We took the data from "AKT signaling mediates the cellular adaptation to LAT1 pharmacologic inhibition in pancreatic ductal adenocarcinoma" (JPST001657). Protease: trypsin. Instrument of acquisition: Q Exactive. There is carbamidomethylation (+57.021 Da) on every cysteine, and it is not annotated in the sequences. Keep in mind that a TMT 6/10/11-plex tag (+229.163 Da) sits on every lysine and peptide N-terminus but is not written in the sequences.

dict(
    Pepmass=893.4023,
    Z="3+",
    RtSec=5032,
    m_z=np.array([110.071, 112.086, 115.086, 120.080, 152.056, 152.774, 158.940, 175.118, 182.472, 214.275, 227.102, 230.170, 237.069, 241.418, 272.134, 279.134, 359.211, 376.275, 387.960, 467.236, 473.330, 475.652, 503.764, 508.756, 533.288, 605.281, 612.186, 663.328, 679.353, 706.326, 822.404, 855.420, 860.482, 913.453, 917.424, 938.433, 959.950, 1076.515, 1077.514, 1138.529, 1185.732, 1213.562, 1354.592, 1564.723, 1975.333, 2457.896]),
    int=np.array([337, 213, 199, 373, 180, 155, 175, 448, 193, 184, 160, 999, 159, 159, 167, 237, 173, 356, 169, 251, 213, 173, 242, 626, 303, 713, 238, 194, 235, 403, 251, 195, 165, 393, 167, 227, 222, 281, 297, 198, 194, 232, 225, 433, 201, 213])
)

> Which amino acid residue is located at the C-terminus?
Arginine, R.

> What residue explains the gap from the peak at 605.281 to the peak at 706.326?
Measured gap 101.045 versus residue mass 101.048: a match to threonine (T).

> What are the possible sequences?
1. EMDTART[+79.9663]PLSEAEFEEIMNR | secure

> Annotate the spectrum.
112.086 is immonium R-NH3, 120.080 is immonium F, 175.118 is y1, 230.170 is intact tag, 272.134 is y2-NH3, 359.211 is b1, 467.236 is b6++, 508.756 is b7-H3PO4++, 533.288 is y4, 605.281 is b3, 706.326 is b4, 938.433 is y7, 959.950 is b15-H3PO4++, 1138.529 is y9, 1354.592 is y11, 1564.723 is y13

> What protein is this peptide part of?
Cleavage and polyadenylation specificity factor subunit 6 (CPSF6, Q16630), residues 401 to 420.

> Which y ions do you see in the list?
y1, y4, y7, y9, y11 and y13.